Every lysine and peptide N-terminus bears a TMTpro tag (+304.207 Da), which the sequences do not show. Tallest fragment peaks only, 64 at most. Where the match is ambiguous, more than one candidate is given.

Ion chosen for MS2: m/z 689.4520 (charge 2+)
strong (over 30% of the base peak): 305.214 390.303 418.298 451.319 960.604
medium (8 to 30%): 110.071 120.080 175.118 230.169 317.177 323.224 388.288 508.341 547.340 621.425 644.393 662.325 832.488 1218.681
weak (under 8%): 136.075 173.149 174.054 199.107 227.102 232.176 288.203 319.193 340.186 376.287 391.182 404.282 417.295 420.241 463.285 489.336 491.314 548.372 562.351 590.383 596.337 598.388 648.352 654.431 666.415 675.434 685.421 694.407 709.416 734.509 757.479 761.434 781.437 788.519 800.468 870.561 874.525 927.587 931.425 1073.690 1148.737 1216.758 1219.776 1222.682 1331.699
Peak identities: [(199.107, "int(PE-CO)"), (227.102, "int(PE)"), (305.214, "cleaved tag"), (340.186, "int(PEI)"), (390.303, "a1"), (418.298, "b1"), (451.319, "y1"), (491.314, "y2-NH3"), (508.341, "y2"), (621.425, "y3"), (644.393, "b3"), (734.509, "y4"), (757.479, "b4"), (870.561, "b5"), (927.587, "b6"), (960.604, "y6")]
Shortlist:
1. LPEILGK	almost certain, 98%
Chemical formula: C52[13C]14H114N10[15N]4O16
Calculated mass: 1376.8888 Da
Precursor mass error: +0.4 ppm
Intensity explained: 55%
Bond coverage: 5 of 6
Observed mass: 1376.889 Da
Order taken from the database: P2-E3

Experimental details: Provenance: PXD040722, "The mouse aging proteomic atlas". The sample was sourced from Mus musculus. Sample conditions: strain: C57BL/6J; genotype: wild type; mixed in run: ages 6, 15, 24 and 30 months. Proteolysis: trypsin. Mass spectrometer used: Orbitrap Fusion Lumos.